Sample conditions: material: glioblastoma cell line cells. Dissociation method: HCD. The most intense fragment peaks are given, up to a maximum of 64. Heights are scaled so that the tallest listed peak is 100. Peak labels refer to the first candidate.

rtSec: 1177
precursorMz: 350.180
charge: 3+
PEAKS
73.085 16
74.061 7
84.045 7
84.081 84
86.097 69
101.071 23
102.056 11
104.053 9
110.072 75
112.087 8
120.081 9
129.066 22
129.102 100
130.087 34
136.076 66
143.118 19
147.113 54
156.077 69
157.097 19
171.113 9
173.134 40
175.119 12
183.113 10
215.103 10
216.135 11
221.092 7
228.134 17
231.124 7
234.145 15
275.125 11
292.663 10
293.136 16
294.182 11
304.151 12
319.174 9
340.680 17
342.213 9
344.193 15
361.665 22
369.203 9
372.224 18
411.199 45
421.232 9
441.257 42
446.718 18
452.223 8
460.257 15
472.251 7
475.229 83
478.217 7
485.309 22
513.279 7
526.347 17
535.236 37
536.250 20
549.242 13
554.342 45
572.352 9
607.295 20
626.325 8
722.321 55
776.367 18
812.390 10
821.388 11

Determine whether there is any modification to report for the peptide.
None to report.

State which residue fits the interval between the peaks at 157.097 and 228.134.
The gap comes to 71.037. The residue that fits is alanine (A), residue mass 71.037.

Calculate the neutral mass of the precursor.
Using (m/z − 1.00728) × 3, the mass is 1047.518 Da.

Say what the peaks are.
156.077 (y1 +H), 293.136 (y2 +H), 421.232 (y3 +K), 607.295 (y5 +AD), 304.151 (y5^2), 722.321 (y6 +D), 361.665 (y6^2), 821.388 (y7 +V), 411.199 (y7^2), 446.718 (y8^2 +A), 475.229 (y9^2 +G), 157.097 (b2 +VG), 228.134 (b3 +A), 275.125 (y2-H2O), 129.102 (a2), 452.223 (int ADKH), 84.081 (imm(K-NH3)), 110.072 (imm(H))

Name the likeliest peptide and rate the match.
  VGAVDADKHH	firm, 99%